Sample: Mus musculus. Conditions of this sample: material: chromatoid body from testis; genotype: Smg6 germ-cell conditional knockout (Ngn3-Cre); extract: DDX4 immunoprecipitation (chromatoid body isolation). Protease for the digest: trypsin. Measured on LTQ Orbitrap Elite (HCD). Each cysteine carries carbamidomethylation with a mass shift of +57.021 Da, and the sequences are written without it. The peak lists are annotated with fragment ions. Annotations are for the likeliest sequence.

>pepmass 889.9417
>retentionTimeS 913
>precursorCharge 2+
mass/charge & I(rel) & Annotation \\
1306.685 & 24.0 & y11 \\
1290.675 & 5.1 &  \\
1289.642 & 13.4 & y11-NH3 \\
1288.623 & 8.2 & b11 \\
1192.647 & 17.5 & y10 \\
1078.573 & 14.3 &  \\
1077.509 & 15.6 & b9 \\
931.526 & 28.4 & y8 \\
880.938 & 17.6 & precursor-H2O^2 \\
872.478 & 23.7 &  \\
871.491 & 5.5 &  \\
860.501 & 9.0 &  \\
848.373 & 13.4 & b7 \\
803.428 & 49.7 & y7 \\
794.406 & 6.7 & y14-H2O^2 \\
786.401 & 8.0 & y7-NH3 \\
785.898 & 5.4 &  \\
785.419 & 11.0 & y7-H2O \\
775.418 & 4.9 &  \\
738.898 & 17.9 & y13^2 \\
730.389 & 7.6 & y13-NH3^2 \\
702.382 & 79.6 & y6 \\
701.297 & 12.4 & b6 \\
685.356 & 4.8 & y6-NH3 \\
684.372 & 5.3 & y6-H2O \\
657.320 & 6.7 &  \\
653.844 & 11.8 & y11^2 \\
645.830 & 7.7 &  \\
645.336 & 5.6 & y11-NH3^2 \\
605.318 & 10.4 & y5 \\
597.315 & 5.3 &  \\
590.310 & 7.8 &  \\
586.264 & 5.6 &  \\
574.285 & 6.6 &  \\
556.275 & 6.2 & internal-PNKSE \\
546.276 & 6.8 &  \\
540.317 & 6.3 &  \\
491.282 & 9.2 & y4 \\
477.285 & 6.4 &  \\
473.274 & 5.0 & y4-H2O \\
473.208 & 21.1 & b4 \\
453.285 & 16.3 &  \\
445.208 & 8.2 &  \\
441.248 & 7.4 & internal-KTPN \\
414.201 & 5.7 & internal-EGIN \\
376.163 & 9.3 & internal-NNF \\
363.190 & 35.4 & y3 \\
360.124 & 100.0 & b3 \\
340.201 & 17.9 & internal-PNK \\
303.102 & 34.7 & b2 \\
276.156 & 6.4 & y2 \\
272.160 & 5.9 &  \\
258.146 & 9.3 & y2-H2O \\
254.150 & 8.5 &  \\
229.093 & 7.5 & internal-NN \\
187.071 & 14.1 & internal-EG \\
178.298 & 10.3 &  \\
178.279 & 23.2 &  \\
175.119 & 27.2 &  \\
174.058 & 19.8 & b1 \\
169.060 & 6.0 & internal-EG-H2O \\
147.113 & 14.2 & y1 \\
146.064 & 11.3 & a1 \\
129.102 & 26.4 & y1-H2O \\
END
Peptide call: (ac)-MEGINNFKTPNKSEK
Reliability: 0.99
Chemical formula: C76H123N21O26S; Calculated mass: 1777.8669 Da; Precursor mass error: +1.1 ppm; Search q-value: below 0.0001; Protein: Lymphokine-activated killer T-cell-originated protein kinase (Pbk, Q9JJ78); Protein positions: 1-15; Taxon: Mus musculus; Precursor neutral mass: 1777.869 Da; Order not shown by the fragments: none